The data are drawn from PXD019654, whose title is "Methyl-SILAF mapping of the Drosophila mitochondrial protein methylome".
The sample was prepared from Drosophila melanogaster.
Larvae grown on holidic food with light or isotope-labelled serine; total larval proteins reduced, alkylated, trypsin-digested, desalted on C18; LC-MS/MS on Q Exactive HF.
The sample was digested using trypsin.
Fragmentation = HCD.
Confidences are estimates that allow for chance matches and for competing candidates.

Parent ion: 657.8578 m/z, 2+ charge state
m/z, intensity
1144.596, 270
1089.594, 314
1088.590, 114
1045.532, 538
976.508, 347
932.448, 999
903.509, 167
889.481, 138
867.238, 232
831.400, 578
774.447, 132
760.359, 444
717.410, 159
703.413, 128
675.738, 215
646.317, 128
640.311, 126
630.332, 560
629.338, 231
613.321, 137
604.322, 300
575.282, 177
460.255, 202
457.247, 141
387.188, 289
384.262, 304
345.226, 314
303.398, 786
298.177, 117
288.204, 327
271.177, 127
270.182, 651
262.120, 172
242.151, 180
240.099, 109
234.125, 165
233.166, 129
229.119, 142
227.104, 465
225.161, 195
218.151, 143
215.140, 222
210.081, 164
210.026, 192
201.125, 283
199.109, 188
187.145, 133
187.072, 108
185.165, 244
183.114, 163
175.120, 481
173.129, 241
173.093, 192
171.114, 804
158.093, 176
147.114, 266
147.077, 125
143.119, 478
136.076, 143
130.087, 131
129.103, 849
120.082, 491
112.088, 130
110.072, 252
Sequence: AVVLTANADDLGR (99%)
Modified residues: none
Mass error: +5.4 ppm
Share of listed intensity explained: 36%
Bonds covered: 10 of 12
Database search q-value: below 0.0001
Residues the ladder does not order: A1-V2, L11-G12
Ions assigned:
m/z 112.088: imm. R-NH3
m/z 143.119: a2
m/z 158.093: y1-NH3
m/z 171.114: b2
m/z 175.120: y1
m/z 270.182: b3
m/z 345.226: y3
m/z 460.255: y4
m/z 575.282: y5
m/z 646.317: y6
m/z 760.359: y7
m/z 831.400: y8
m/z 932.448: y9
m/z 1045.532: y10
m/z 1144.596: y11